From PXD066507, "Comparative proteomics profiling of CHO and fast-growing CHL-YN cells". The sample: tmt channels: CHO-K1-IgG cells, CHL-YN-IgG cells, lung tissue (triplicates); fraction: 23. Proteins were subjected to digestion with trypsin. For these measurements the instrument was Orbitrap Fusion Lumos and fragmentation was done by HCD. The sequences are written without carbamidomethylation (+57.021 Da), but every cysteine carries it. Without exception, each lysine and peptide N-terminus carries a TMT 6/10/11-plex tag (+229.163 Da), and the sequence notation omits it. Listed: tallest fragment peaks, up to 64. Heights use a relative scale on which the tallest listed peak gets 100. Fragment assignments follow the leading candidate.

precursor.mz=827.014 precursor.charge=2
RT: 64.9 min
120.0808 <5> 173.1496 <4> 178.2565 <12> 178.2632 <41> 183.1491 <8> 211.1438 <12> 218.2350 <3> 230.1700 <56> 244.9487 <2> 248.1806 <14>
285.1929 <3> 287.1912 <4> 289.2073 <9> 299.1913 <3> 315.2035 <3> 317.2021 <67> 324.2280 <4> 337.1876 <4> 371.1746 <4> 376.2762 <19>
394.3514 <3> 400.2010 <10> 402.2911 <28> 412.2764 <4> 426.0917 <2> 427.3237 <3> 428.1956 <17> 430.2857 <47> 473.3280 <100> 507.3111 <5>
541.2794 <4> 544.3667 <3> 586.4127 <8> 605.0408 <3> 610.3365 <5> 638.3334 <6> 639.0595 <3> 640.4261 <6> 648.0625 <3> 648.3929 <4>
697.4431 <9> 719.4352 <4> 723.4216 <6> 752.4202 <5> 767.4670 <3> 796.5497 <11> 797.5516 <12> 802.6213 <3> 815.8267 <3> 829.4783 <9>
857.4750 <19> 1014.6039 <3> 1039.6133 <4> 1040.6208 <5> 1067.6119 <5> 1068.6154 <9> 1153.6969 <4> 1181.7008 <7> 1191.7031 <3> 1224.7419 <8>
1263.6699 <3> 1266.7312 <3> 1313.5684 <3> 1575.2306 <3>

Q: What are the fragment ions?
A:
- 376.2762: y1 +K
- 473.3280: y2 +P
- 586.4127: y3 +L
- 796.5497: y5 +PL
- 317.2021: b1 +S
- 430.2857: b2 +I
- 640.4261: b4 +PL
- 697.4431: b5 +G
- 857.4750: b6 +C
- 1067.6119: b8 +PL
- 412.2764: b2-18
- 289.2073: a1
- 402.2911: a2
- 829.4783: a6
- 1039.6133: a8
- 183.1491: internal IP-28
- 211.1438: internal IP
- 324.2280: internal IPL
- 371.1746: internal CPL
- 428.1956: internal PLGC
- 638.3334: internal PLGCPL
- 230.1700: whole tag

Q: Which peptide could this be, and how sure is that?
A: SIPLGCPLLPK - almost certain